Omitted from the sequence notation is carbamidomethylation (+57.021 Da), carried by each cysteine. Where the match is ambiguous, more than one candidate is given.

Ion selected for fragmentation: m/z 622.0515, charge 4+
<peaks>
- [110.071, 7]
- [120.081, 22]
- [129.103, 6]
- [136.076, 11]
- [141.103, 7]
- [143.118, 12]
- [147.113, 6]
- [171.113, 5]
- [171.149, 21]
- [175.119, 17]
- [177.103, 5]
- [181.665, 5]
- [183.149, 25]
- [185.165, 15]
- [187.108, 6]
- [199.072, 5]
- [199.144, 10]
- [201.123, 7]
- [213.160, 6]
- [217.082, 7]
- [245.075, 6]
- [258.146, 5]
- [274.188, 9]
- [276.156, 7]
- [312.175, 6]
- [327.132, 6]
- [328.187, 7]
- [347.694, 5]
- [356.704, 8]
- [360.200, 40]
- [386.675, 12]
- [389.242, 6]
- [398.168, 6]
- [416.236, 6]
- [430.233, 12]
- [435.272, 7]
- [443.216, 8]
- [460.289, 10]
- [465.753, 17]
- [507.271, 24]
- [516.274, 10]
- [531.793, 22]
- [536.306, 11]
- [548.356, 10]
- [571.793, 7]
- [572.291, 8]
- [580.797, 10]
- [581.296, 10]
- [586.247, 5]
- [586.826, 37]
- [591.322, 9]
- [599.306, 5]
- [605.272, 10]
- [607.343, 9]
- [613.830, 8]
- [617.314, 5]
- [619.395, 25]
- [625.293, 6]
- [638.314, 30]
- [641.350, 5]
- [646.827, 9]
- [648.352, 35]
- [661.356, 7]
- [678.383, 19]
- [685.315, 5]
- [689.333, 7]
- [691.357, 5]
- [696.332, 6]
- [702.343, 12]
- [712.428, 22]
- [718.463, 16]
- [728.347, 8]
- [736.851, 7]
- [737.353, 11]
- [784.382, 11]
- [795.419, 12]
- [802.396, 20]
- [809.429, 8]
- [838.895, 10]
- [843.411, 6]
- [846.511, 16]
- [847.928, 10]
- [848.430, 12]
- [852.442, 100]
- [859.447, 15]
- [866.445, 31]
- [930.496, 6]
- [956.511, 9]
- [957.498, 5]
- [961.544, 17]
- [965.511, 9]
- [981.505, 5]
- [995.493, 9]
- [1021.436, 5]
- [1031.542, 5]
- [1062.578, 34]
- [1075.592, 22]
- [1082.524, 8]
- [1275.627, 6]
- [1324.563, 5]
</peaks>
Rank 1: RLFHSAFATEDQSEGMAAFIEK (99%)
Chemical formula: C110H165N29O35S | Calculated mass: 2484.1744 Da | Precursor error: +1.0 ppm | Share of listed intensity explained: 32% | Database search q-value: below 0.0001 | Source protein: Probable enoyl-CoA hydratase EchA8 (echA8, P9WNN9) | Location: 228-249
Peak identities: {"110.07": "Imm-H", "120.08": "Imm-F", "129.10": "y1-H2O", "147.11": "y1", "258.15": "y2-H2O", "276.16": "y2", "312.18": "b5-H2O++", "347.69": "b6-H2O++", "356.70": "b6++", "389.24": "y3", "430.23": "b7++", "465.75": "b8++", "507.27": "b9-H2O++", "516.27": "b9++", "536.31": "y4", "571.79": "b10-H2O++", "572.29": "b10-NH3++", "580.80": "b10++", "581.30": "b10++ M+1", "607.34": "y5", "638.31": "b11++", "641.35": "b5", "661.36": "y6-NH3", "678.38": "y6", "702.34": "b12++", "736.85": "b13-H2O++", "737.35": "b20+++", "809.43": "y7", "838.90": "b15++", "848.43": "y8-H2O", "859.45": "b7", "866.45": "y8", "930.50": "b8", "995.49": "y9", "1031.54": "b9", "1082.52": "y10", "1275.63": "b11"}
Probable second peptide in the scan: VVSETTGQPIGFGMSVVR (3+), giving y1 175.12, b2 199.14, y2 274.19, y4 460.29, b6 617.31, y6 648.35, y7 795.42, b8 802.40, y8 852.44, y10 1062.58

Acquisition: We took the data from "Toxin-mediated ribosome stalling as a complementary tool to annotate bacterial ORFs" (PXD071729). Organism of origin: Mycobacterium tuberculosis H37Rv. enzyme=trypsin. The mass spectrometer was Orbitrap Eclipse.